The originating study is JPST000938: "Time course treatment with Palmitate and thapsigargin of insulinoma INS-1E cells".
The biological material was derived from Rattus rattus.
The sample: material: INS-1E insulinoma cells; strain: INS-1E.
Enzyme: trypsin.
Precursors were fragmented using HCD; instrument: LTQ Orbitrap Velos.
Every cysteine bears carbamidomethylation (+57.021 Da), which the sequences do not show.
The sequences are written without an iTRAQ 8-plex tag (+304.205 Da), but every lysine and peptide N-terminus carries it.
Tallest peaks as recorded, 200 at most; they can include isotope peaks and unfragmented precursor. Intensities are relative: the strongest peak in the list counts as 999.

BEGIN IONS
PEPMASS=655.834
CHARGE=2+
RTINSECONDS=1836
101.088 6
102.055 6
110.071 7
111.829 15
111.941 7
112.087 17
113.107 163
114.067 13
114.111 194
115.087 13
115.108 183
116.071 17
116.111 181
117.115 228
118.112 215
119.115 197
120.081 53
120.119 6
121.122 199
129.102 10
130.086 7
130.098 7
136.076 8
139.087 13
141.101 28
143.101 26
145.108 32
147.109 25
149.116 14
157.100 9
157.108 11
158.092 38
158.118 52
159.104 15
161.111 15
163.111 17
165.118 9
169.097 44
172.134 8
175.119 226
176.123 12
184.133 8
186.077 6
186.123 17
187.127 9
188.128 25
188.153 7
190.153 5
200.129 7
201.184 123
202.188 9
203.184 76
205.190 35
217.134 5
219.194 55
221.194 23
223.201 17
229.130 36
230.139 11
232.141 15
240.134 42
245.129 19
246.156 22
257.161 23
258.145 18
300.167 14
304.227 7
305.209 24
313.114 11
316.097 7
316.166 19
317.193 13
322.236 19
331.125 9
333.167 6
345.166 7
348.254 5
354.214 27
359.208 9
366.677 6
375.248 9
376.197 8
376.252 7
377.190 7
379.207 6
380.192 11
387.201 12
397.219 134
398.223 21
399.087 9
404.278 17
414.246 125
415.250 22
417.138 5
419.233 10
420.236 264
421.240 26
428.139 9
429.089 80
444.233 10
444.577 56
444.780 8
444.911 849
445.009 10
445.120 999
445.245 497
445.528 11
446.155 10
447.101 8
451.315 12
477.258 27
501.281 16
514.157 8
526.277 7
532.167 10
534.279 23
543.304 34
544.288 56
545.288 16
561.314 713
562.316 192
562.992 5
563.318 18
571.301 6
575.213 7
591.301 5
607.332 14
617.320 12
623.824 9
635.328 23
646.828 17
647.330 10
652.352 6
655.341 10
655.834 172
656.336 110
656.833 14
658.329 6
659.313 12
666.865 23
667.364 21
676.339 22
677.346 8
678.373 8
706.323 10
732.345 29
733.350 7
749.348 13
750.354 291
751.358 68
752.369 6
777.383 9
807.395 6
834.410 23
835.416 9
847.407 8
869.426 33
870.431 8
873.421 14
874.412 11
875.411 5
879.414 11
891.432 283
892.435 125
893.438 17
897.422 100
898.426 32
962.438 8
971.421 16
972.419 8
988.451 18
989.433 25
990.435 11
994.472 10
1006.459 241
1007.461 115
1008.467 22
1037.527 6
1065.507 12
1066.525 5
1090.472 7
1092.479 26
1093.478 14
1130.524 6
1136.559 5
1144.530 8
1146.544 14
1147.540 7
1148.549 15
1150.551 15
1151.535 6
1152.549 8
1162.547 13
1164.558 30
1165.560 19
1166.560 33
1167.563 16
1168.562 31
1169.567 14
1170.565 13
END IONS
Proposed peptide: DGGTDFPAAR
Posterior probability: 99%
PTMs: only the fixed ones
Calculated mass: 1309.6569 Da
Share of listed intensity explained: 53%
Bond coverage: 9 of 9
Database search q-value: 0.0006
Residues the ladder does not order: none
Identified fragments:
Imm-R-NH3: 112.087
reporter ion: 113.107
reporter ion: 114.111
reporter ion: 115.108
reporter ion: 116.111
reporter ion: 117.115
reporter ion: 118.112
reporter ion: 119.115
reporter ion: 120.119
reporter ion: 121.122
y1-H2O: 157.108
y1-NH3: 158.092
y1: 175.119
y1 13C: 176.123
y2-NH3: 229.130
internal PAA: 240.134
y2: 246.156
y3-NH3: 300.167
whole tag: 305.209
internal FPA: 316.166
y3: 317.193
internal GGTD: 331.125
y7-H2O²⁺: 380.192
internal FPAA: 387.201
y4-NH3: 397.219
y4-NH3 13C: 398.223
y4: 414.246
y4 13C: 415.250
b1: 420.236
b1 13C: 421.240
b2: 477.258
b3: 534.279
y5-NH3: 544.288
y5-NH3 13C: 545.288
y5: 561.314
y5 13C: 562.316
y5 13C2: 563.318
a4: 607.332
b4-H2O: 617.320
b4: 635.328
parent-H2O²⁺: 646.828
parent-H2O²⁺ 13C: 647.330
parent²⁺: 655.834
parent²⁺ 13C: 656.336
parent²⁺ 13C2: 656.833
y6-H2O: 658.329
y6-NH3: 659.313
y6: 676.339
y6 13C: 677.346
b5-H2O: 732.345
b5-H2O 13C: 733.350
b5: 750.354
b5 13C: 751.358
b5 13C2: 752.369
y7: 777.383
y8: 834.410
y8 13C: 835.416
a6: 869.426
a6 13C: 870.431
y9-H2O: 873.421
y9-NH3: 874.412
y9-NH3 13C: 875.411
b6-H2O: 879.414
y9: 891.432
y9 13C: 892.435
y9 13C2: 893.438
b6: 897.422
b6 13C: 898.426
b7: 994.472
a8: 1037.527
b8: 1065.507
b8 13C: 1066.525
b9: 1136.559